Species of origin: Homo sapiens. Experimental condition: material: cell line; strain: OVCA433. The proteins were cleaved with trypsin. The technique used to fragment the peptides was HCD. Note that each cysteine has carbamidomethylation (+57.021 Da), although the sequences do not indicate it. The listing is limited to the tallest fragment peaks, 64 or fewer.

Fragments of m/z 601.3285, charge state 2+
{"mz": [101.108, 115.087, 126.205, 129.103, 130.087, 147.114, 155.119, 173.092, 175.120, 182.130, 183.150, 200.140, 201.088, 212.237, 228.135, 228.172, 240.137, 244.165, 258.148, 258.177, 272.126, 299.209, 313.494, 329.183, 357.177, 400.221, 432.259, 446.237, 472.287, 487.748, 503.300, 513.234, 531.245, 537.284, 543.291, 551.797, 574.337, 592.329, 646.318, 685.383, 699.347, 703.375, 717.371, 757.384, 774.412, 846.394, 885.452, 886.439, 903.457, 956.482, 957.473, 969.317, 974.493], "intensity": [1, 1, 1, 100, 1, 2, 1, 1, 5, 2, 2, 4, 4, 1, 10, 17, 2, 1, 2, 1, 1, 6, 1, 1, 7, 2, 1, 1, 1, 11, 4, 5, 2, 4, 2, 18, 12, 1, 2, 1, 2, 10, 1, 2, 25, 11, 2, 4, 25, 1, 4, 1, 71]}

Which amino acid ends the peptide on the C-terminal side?
Residue: lysine (K).

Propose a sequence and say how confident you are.
VKAEAEAAREK
Probability correct: 90%

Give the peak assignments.
101.108 is K immonium, 129.103 is y1-H2O, 130.087 is y1-NH3, 147.114 is y1, 173.092 is int. AE-CO, 200.140 is int. KA, 201.088 is int. AE, 228.172 is b2, 258.148 is y2-H2O, 272.126 is int. AEA, 299.209 is b3, 329.183 is int. KAE, 400.221 is int. KAEA, 432.259 is y3, 487.748 is y9++, 503.300 is y4, 543.291 is y10-NH3++, 551.797 is y10++, 574.337 is y5, 592.329 is precursor-H2O++, 703.375 is y6, 757.384 is y7-NH3, 774.412 is y7, 885.452 is y8-H2O, 886.439 is y8-NH3, 903.457 is y8, 956.482 is y9-H2O, 957.473 is y9-NH3, 974.493 is y9

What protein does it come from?
Plectin (PLEC, Q15149), residues 1658 to 1668.

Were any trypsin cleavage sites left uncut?
2, C-terminal to K2 and R9.

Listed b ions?
b2 and b3.

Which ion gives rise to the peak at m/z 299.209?
m/z: 299.209 | Ion: b3 | Description: the first 3 residues (VKA), charge 1+